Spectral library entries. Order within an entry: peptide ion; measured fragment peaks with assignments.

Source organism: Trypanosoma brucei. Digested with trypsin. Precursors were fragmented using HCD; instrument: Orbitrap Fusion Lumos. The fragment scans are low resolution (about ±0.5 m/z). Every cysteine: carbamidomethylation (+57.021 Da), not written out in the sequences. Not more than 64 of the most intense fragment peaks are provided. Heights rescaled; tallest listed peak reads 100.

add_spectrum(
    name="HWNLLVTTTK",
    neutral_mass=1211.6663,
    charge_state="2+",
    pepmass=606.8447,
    peaks=[(120.14, 17), (122.11, 41), (127.16, 16), (129.15, 56, "y1-H2O"), (130.11, 41), (131.14, 17), (136.10, 20), (147.12, 52, "y1"), (149.09, 20), (155.08, 17), (159.15, 61, "immonium W"), (169.20, 21), (173.14, 20), (175.16, 28), (183.15, 18), (185.22, 32), (187.15, 24), (197.19, 18), (201.19, 18), (214.23, 24), (221.15, 44), (225.08, 38), (228.19, 21), (230.19, 20, "y2-H2O"), (239.11, 16), (248.17, 52, "y2"), (284.19, 17), (296.23, 100, "a2"), (297.19, 19), (301.16, 20), (324.19, 80, "b2"), (325.18, 20), (326.24, 17), (341.27, 34), (349.22, 31, "y3"), (414.24, 29), (420.24, 25, "b3-H2O"), (438.18, 20, "b3"), (440.26, 17), (450.25, 51, "y4"), (492.42, 34), (527.32, 17), (541.38, 33), (543.34, 18), (549.37, 25, "y5"), (551.30, 43, "b4"), (572.31, 52), (579.29, 18), (588.32, 24), (589.27, 40), (598.16, 23, "p-H2O²⁺"), (662.51, 18, "y6"), (664.39, 45, "b5"), (665.39, 20, "b5 iso1"), (676.44, 39), (677.43, 17), (763.46, 29, "b6"), (771.45, 31), (886.61, 31), (889.57, 32, "y8"), (890.52, 20, "y8 iso1"), (971.62, 18), (1075.71, 32, "y9"), (1076.62, 20, "y9 iso1")]
)
Confidence: 99%